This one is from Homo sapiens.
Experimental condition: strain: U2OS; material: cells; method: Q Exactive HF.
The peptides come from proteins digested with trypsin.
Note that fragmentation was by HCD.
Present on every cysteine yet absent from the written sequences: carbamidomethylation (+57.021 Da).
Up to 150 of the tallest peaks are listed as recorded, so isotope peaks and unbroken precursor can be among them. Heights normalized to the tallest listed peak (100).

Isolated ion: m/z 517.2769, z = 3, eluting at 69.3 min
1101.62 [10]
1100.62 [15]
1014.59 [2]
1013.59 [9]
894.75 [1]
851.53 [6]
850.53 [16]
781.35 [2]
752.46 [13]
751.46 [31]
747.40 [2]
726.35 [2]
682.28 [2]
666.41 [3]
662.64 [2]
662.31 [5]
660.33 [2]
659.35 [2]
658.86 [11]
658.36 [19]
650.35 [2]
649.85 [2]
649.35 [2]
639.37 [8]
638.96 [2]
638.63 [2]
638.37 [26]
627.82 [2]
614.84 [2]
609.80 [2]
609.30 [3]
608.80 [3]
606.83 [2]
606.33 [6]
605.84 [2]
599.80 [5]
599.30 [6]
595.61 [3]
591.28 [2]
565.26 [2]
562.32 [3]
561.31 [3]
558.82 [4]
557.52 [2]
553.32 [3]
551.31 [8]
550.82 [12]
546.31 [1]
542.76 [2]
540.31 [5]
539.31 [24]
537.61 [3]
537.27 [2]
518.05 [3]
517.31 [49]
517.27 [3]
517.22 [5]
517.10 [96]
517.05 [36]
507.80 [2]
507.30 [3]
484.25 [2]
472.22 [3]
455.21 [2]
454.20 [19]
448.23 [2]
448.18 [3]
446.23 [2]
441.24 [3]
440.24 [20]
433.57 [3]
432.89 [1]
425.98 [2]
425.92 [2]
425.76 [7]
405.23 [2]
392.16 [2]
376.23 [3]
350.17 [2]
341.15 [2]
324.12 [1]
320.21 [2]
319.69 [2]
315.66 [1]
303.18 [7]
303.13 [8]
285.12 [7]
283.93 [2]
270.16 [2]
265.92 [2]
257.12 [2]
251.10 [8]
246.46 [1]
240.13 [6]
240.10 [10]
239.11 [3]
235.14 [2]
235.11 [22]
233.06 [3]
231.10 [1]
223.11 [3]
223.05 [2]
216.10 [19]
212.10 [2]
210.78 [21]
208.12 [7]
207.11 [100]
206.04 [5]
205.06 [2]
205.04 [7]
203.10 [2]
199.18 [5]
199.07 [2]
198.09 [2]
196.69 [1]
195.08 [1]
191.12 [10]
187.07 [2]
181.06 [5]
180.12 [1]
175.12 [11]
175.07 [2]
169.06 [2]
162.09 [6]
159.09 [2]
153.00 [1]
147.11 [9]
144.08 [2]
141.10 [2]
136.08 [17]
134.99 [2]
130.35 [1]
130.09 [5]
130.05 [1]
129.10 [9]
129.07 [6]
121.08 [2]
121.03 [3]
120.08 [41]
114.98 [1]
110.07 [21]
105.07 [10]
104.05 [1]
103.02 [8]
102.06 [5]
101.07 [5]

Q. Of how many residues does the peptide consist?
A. It has 13 residues.

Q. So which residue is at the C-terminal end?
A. Arginine, R.

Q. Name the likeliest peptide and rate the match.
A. SFSQSYVLVVHQR
Confidence in the match: 99%

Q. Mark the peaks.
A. imm. Q (101.07) | imm. H (110.07) | imm. F (120.08) | imm. F+i (121.08) | imm. Y (136.08) | y1 (175.12) | int SQ-H2O (198.09) | a2 (207.11) | a2+i (208.12) | int SQ (216.10) | int SY-CO (223.11) | b2 (235.11) | int SY (251.10) | y4^2 (270.16) | int SQS-H2O (285.12) | int SQS (303.13) | y2 (303.18) | y5^2 (319.69) | int SYV (350.17) | y6^2 (376.23) | y7^2 (425.76) | y3 (440.24) | y3+i (441.24) | y8^2 (507.30) | y8^2+i (507.80) | y4 (539.31) | y4+i (540.31) | y9^2 (550.82) | y9^2+i (551.31) | y10-H2O^2 (605.84) | y10-NH3^2 (606.33) | y10-NH3^2+i (606.83) | y10^2 (614.84) | y5 (638.37) | y5+i (639.37) | y11-H2O^2 (649.35) | y11-H2O^2+i (649.85) | y11-H2O^2+2i (650.35) | y11^2 (658.36) | b6-H2O (682.28) | y6 (751.46) | y6+i (752.46) | b7-H2O (781.35) | y7 (850.53) | y7+i (851.53) | y8 (1013.59) | y8+i (1014.59) | y9 (1100.62) | y9+i (1101.62)

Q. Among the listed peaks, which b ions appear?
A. b2.

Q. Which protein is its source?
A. Zinc finger protein 180 (ZNF180, Q9UJW8), residues 417 to 429.

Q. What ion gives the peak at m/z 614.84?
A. m/z 614.84, ion y10^2, the last 10 residues (QSYVLVVHQR), charge 2+.